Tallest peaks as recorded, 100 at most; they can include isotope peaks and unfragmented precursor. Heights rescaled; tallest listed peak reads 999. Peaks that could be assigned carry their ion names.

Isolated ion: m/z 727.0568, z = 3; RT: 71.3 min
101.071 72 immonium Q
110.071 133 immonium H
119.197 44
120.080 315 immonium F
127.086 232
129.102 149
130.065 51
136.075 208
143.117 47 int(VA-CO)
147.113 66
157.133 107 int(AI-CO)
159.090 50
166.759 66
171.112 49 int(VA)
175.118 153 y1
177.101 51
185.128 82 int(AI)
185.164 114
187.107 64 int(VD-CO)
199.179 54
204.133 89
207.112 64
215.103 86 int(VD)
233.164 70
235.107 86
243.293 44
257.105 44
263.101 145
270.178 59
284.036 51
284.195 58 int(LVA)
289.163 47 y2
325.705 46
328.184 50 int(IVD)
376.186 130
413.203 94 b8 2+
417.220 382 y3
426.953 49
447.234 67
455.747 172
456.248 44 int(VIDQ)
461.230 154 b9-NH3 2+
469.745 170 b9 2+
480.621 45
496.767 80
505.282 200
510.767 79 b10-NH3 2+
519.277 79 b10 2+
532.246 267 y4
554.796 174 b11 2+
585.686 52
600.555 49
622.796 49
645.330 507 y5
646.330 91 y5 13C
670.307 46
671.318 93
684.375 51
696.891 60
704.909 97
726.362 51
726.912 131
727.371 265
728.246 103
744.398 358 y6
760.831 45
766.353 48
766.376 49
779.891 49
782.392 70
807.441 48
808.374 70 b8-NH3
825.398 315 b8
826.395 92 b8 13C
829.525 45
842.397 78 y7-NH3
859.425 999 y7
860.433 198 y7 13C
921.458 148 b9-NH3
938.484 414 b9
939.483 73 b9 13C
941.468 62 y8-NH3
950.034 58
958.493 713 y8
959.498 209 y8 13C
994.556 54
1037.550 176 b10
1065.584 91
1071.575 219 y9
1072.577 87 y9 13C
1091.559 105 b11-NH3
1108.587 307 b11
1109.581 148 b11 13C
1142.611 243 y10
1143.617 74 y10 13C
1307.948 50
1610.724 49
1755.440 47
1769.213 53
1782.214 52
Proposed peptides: {"[Carbamyl]-SFGPHAGKLVAIVDVIDQNR": 0.75, "SFGPHAGK[Carbamyl]LVAIVDVIDQNR": 0.20}
Neutral mass: 2178.149 Da

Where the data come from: The sample originates from Homo sapiens. MS/MS fragmentation: HCD.